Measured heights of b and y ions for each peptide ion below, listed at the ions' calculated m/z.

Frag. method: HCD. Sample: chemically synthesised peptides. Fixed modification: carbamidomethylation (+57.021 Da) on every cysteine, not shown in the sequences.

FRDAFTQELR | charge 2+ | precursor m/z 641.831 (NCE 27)
ion 175.119: 30 y(1)
ion 288.203: 100 y(2)
ion 304.177: 15 b(2)
ion 417.246: 3 y(3)
ion 419.204: 16 b(3)
ion 433.711: 2 b(7)^2
ion 490.241: 3 b(4)
ion 490.246: 3 y(8)^2
ion 498.233: 6 b(8)^2
ion 545.304: 3 y(4)
ion 554.775: 2 b(9)^2
ion 568.296: 4 y(9)^2
ion 637.309: 12 b(5)
ion 738.357: 5 b(6)
ion 793.420: 8 y(6)
ion 864.457: 20 y(7)
ion 866.416: 8 b(7)
ion 979.484: 31 y(8)
ion 995.458: 70 b(8)
ion 1108.542: 16 b(9)

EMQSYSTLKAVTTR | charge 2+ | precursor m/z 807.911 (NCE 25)
ion 175.119: 13 y(1)
ion 261.090: 4 b(2)
ion 377.214: 29 y(3)
ion 389.149: 18 b(3)
ion 476.181: 11 b(4)
ion 476.283: 23 y(4)
ion 488.793: 4 y(9)^2
ion 547.320: 50 y(5)
ion 570.325: 14 y(10)^2
ion 613.841: 28 y(11)^2
ion 639.244: 4 b(5)
ion 675.415: 46 y(6)
ion 677.870: 82 y(12)^2
ion 743.390: 35 y(13)^2
ion 788.499: 24 y(7)
ion 889.547: 36 y(8)
ion 940.408: 9 b(8)
ion 976.579: 100 y(9)
ion 1139.642: 29 y(10)
ion 1226.674: 47 y(11)
ion 1238.609: 15 b(11)
ion 1354.733: 9 y(12)

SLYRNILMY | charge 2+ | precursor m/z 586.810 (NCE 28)
ion 182.081: 33 y(1)
ion 201.123: 4 b(2)
ion 313.122: 31 y(2)
ion 317.669: 1 b(5)^2
ion 364.187: 1 b(3)
ion 374.211: 12 b(6)^2
ion 426.206: 1 y(3)
ion 430.753: 5 b(7)^2
ion 496.273: 1 b(8)^2
ion 520.288: 2 b(4)
ion 634.331: 6 b(5)
ion 747.415: 38 b(6)
ion 809.434: 2 y(6)
ion 860.499: 100 b(7)
ion 972.497: 11 y(7)
ion 991.539: 47 b(8)

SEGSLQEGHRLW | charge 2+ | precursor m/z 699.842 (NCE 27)
ion 205.097: 7 y(1)
ion 217.082: 29 b(2)
ion 274.103: 15 b(3)
ion 318.181: 15 y(2)
ion 361.135: 23 b(4)
ion 463.236: 6 y(7)^2
ion 474.219: 9 b(5)
ion 474.282: 34 y(3)
ion 519.778: 18 y(8)^2
ion 541.255: 49 b(10)^2
ion 563.294: 19 y(9)^2
ion 591.804: 100 y(10)^2
ion 597.797: 67 b(11)^2
ion 602.278: 7 b(6)
ion 611.341: 22 y(4)
ion 656.326: 12 y(11)^2
ion 668.363: 73 y(5)
ion 731.321: 8 b(7)
ion 788.342: 4 b(8)
ion 797.405: 65 y(6)
ion 925.464: 72 y(7)
ion 1038.548: 23 y(8)
ion 1081.502: 13 b(10)
ion 1125.580: 7 y(9)
ion 1182.601: 29 y(10)
ion 1194.586: 3 b(11)